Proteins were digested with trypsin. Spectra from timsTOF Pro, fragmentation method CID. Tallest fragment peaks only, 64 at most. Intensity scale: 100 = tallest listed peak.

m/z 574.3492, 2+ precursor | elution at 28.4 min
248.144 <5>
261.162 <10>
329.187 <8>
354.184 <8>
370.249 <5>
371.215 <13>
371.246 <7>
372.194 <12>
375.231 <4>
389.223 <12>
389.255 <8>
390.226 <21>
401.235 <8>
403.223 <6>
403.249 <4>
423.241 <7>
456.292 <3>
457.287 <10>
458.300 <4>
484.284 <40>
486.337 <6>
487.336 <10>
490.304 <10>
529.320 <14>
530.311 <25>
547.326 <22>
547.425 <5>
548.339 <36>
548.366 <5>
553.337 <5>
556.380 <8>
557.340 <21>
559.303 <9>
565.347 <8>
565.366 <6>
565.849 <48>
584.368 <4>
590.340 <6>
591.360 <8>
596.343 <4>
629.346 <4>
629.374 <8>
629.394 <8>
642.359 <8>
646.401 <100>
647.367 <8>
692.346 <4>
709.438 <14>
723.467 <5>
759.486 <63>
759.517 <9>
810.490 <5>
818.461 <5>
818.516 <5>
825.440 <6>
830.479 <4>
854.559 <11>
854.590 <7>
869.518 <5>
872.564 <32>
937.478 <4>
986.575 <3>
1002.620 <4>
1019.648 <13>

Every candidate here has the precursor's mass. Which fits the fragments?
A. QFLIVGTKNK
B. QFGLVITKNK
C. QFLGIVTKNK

QFLIVGTKNK, candidate A. Series b and y, matched ions: 7 for A, 3 for B and 5 for C.

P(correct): 99%
Matched peaks:
y6: 646.401
y7: 759.486
y8: 872.564
y5: 547.326
y5-H2O: 529.320
b3-H2O: 371.215
b3: 389.223
b3-NH3: 372.194
y8-H2O: 854.559
y4: 490.304
y2: 261.162
prec-H2O++: 565.347
y6-NH3: 629.374
y3: 389.255
y3-H2O: 371.246
a2: 248.144
y9-NH3: 1002.620